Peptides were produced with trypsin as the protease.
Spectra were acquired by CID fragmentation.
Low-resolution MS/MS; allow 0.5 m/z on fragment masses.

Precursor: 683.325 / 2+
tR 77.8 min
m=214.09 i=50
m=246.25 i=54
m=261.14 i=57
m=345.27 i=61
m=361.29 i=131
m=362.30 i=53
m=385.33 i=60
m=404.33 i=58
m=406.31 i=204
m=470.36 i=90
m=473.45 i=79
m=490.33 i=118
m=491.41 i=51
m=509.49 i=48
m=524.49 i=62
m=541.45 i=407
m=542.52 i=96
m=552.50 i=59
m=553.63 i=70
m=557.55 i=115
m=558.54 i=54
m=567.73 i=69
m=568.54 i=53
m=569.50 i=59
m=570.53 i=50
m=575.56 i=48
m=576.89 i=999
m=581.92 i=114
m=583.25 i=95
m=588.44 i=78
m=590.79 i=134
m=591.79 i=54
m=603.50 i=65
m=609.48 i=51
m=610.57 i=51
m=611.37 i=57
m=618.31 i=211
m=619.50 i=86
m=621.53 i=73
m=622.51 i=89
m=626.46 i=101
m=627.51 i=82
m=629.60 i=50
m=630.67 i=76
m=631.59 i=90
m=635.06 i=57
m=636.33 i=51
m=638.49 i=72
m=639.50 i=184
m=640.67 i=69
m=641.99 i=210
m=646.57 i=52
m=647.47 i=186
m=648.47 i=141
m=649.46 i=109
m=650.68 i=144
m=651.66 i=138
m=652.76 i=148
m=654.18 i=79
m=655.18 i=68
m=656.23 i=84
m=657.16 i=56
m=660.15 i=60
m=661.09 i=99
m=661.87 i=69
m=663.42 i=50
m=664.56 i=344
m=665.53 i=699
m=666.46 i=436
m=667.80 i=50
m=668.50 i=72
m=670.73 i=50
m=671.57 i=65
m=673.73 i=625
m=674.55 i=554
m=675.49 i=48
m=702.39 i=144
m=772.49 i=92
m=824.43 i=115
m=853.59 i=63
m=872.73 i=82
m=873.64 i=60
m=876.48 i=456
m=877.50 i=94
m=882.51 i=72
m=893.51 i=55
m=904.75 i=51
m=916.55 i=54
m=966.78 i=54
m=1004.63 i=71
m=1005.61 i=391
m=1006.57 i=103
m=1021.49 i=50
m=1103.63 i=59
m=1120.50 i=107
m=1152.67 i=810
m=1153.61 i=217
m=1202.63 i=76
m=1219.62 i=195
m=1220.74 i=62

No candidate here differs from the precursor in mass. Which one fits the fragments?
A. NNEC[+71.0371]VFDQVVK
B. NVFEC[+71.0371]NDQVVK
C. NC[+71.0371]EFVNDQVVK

Candidate B. b and y ions that find a matching peak: 11 for A, 18 for B and 11 for C.

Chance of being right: 90%
Peak labels: 246.25 y2; 345.27 y3; 361.29 b3; 473.45 y4; 490.33 b4; 491.41 b4 13C; 576.89 y9++; 588.44 y5; 626.46 y10++; 636.33 a5; 664.56 b5; 702.39 y6; 876.48 y7; 877.50 y7 13C; 893.51 b7; 1005.61 y8; 1006.57 y8 13C; 1021.49 b8; 1103.63 b9-NH3; 1120.50 b9; 1152.67 y9; 1153.61 y9 13C; 1202.63 b10-NH3; 1219.62 b10; 1220.74 b10 13C